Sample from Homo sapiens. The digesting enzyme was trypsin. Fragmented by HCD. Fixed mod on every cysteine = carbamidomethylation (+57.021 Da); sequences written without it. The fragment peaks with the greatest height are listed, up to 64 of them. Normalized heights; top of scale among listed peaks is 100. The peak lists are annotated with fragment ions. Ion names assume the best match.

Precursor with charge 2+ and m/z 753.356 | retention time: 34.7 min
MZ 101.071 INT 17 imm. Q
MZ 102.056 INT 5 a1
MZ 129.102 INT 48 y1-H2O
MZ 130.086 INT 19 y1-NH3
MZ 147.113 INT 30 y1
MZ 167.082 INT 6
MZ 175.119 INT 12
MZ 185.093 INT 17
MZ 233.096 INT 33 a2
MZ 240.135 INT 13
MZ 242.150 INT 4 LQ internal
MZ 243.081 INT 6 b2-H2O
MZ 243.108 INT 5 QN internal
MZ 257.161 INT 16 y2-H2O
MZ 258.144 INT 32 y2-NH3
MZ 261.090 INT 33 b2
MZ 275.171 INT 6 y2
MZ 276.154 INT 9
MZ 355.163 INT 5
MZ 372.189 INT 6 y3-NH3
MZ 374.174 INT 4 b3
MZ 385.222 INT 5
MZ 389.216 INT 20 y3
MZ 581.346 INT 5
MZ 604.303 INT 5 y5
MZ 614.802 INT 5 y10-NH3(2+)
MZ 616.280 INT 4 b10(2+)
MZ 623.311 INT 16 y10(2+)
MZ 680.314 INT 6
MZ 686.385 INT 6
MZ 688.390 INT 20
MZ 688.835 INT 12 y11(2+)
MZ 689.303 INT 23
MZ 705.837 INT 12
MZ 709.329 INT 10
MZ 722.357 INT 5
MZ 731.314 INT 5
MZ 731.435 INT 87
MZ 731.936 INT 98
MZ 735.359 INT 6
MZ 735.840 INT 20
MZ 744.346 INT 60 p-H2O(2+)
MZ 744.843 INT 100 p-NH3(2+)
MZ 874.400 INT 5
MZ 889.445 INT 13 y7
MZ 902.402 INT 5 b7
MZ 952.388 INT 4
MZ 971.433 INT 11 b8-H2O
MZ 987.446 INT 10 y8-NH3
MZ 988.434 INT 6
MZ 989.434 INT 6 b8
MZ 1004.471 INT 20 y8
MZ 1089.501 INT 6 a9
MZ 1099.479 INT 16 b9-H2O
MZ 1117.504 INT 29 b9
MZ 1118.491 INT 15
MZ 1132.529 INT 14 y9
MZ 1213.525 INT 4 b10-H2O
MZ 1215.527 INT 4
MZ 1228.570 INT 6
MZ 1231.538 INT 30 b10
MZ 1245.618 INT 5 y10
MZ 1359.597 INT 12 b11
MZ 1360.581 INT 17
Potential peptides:
#1 EMLQDRESQNQK 0.99
Calculated mass: 1504.6940 Da; Backbone bonds with an ion: 10 of 11; From protein: LIM domain only protein 7 (LMO7, Q8WWI1); Neutral mass: 1504.697 Da; Stretches of unproven order: R6-E7